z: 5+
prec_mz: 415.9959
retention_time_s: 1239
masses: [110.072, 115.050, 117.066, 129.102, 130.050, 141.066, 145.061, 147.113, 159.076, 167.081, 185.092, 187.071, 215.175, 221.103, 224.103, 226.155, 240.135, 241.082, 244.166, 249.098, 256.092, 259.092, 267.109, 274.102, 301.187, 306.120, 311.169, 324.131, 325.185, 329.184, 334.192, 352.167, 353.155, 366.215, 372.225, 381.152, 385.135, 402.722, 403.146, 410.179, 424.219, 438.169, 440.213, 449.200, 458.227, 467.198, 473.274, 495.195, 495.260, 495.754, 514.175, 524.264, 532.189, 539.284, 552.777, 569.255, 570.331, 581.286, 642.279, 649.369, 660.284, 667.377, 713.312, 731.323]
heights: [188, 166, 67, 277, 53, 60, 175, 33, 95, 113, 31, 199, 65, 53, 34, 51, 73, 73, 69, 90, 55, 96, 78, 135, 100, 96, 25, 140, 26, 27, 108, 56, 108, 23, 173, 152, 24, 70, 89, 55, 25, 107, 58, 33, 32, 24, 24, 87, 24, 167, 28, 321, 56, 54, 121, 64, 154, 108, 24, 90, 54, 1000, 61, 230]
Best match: SGEEEKAPSGGGGEHPPTAGPK (0.99)
Share of listed intensity explained: 82%
Cleavages seen: 17 of 21
Source protein: Urea transporter 2 (SLC14A2, Q15849)
Peak identities:
ion	m/z
immonium H	110.072
internal-GG	115.050
a2	117.066
y1-H2O	129.102
b2	145.061
y1	147.113
internal-GE-CO	159.076
internal-PS-H2O	167.081
internal-PS	185.092
internal-GE	187.071
y2-H2O	226.155
internal-EE-H2O	241.082
y2	244.166
internal-EH-H2O	249.098
b3-H2O	256.092
internal-EE	259.092
internal-EH	267.109
b3	274.102
y3	301.187
internal-GEH-H2O	306.120
internal-EKA-H2O	311.169
internal-GEH	324.131
y7-H2O++	325.185
internal-EKA	329.184
y7++	334.192
y4	372.225
internal-GGEH	381.152
b4-H2O	385.135
y8++	402.722
b4	403.146
internal-PPTAG	424.219
b9-H2O++	449.200
internal-EEKA	458.227
y5	473.274
y10++	495.754
b5-H2O	514.175
y11++	524.264
b5	532.189
y12++	552.777
y13++	581.286
b6-H2O	642.279
y7-H2O	649.369
b6	660.284
y7	667.377
b7-H2O	713.312
b7	731.323

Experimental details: Source species: Homo sapiens. Proteins were digested with trypsin. The method of fragmentation was HCD.